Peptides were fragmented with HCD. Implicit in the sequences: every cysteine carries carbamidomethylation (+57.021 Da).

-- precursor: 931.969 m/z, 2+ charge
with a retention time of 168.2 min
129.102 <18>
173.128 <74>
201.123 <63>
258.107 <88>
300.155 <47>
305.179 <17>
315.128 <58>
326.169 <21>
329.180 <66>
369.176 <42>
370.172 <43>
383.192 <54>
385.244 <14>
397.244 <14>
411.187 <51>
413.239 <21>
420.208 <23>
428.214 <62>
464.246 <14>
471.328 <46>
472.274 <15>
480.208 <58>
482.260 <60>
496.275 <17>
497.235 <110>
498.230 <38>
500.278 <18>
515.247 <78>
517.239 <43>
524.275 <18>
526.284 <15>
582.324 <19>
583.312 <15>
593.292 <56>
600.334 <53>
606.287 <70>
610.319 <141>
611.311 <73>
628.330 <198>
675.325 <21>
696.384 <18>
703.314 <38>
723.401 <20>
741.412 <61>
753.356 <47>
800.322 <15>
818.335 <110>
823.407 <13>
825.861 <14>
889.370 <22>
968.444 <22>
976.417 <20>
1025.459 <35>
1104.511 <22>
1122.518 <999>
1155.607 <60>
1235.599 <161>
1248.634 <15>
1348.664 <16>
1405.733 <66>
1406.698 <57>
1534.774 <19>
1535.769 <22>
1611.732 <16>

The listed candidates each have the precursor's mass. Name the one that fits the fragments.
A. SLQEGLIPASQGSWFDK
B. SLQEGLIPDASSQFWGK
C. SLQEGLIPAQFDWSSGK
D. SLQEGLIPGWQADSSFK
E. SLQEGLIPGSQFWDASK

SLQEGLIPGSQFWDASK, labeled E. A count of matched b and y ions gives 11 for A, 11 for B, 11 for C, 12 for D and 14 for E.

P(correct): 0.99
Labelled peaks:
mz,ion
129.10,y1-H2O
173.13,a2
201.12,b2
258.11,int(QE)
300.16,int(EGL)
305.18,y3
315.13,int(QEG)
329.18,b3
370.17,int(PGSQ)
413.24,int(EGLI)
420.21,y4
428.21,int(LQEG)
497.24,b5-H2O
515.25,b5
517.24,int(PGSQF)
600.33,a6
606.29,y5
610.32,b6-H2O
611.31,b6-NH3
628.33,b6
703.31,int(PGSQFW)
723.40,b7-H2O
741.41,b7
753.36,y6
823.41,y15-NH3++
968.44,y8
1025.46,y9
1104.51,y10-H2O
1122.52,y10
1235.60,y11
1534.77,y14
1535.77,y14 iso1